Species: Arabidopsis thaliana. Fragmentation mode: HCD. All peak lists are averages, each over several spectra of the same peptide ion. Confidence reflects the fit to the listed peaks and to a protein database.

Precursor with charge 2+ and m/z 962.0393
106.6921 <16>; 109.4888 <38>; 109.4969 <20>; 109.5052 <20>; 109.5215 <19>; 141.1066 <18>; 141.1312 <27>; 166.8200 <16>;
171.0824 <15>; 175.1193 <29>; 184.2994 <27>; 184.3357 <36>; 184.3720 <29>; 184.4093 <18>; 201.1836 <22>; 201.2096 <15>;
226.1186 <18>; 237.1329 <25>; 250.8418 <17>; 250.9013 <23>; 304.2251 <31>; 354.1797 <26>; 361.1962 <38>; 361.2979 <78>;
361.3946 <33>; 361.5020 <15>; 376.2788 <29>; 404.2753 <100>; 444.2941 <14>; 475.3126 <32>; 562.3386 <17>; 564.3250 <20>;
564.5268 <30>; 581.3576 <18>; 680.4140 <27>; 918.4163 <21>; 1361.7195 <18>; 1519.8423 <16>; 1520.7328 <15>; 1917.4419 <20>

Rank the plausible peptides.
[+304.2054]-VASPQQAQEVHVAVR
Estimated confidence: 99%
Alternative assignments: -

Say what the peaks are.
175.12 -> y1, 354.18 -> int PQQ, 376.28 -> a1, 404.28 -> b1, 444.29 -> y4, 475.31 -> b2, 562.34 -> b3, 564.33 -> y5-NH3, 581.36 -> y5, 680.41 -> y6, 1361.72 -> y12, 1519.84 -> y14